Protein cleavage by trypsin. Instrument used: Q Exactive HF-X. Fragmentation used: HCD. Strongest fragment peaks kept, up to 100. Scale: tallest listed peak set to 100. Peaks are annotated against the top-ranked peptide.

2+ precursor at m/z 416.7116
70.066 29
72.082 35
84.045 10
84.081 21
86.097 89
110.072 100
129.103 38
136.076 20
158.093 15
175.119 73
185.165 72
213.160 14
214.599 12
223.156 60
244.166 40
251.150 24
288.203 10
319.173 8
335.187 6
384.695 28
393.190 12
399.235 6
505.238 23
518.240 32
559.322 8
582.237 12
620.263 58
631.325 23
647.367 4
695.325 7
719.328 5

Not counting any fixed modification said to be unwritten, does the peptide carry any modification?
No modifications to list.

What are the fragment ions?
- immonium V, 72.082
- immonium E-18, 84.045
- immonium L/I, 86.097
- y1-17, 158.093
- y1, 175.119
- a2, 185.165
- b2, 213.160
- y3, 319.173
- y5, 505.238
- y6, 620.263
- y7, 719.328

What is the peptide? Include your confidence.
1. LVDGESGR, probability 95%